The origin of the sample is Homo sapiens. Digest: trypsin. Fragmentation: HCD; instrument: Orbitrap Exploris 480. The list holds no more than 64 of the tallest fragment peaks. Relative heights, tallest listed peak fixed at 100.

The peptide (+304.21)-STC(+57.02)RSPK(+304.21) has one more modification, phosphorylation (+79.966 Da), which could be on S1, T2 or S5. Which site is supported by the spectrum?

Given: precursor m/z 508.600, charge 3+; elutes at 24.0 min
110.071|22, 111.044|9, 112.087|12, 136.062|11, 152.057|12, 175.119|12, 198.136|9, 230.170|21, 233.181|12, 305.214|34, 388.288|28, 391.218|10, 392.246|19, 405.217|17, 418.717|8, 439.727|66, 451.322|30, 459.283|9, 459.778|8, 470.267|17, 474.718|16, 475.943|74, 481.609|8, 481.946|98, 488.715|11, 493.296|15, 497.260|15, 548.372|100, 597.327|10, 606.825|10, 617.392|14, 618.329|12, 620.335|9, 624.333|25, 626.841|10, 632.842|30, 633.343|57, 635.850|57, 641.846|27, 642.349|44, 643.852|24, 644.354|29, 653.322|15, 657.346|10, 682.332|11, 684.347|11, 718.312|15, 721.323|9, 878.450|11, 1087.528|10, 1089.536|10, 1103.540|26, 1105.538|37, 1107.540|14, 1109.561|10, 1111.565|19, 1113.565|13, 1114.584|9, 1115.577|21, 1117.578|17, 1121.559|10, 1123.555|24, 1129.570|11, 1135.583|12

Site: S5. Peptide: (+304.21)-STC(+57.02)RS(+79.97)PK(+304.21). A modification at S5 accounts for b4++ at 405.217, b2 at 493.296 and b3 at 653.322, whereas one at T2 does not. ion(s): b1 at 392.246, b4++ at 405.217 and b2 at 493.296 | fits: S5 | does not fit: S1.

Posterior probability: 0.99
What each peak is: y2 (548.37), precursor-H3PO4+++ (475.94), b5-H3PO4++ (439.73), tag ion (305.21), y1 (451.32), b1 (392.25), b4++ (405.22), b2 (493.30), b3 (653.32), y3-H3PO4 (617.39), immonium R-NH3 (112.09), b5-H3PO4 (878.45), b5++ (488.72)